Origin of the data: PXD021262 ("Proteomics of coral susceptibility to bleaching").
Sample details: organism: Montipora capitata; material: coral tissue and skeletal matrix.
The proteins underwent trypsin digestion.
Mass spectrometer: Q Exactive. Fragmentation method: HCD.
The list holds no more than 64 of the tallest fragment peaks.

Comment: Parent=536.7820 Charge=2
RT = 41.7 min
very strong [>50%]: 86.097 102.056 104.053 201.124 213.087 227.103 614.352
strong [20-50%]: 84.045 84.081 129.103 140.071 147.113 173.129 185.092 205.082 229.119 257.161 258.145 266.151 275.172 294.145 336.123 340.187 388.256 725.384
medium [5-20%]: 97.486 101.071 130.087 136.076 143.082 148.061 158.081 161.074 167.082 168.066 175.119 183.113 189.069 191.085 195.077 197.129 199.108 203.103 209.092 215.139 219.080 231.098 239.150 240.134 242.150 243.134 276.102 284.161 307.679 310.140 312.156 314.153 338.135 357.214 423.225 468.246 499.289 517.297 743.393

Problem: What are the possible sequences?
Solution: ETVEPEIQK, 99%

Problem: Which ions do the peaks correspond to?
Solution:
y1+ 147.11
y2+ 275.17
y3+ 388.26
y4+ 517.30
y5+ 614.35
y5++ 307.68
y6+ 743.39
b2+ 231.10
y1-H2O+ 129.10
y1-NH3+ 130.09
y2-H2O+ 257.16
y2-NH3+ 258.15
y4-H2O+ 499.29
y6-H2O+ 725.38
b2-H2O+ 213.09
b3-H2O+ 312.16
a1+ 102.06
a2+ 203.10
internal-PEI 340.19
internal-PEIQ 468.25
immonium E-H2O 84.05
immonium K-NH3 84.08
immonium L/I 86.10
immonium Q 101.07

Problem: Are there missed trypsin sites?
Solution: Zero missed sites.

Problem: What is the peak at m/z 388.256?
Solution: m/z 388.256 is due to y3+, that is, the last 3 residues (IQK), charge 1+.

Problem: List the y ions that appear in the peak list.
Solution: y1, y2, y3, y4, y5 and y6.

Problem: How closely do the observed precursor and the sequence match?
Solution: Since the calculated m/z is 536.7797, the error works out to +4.3 ppm.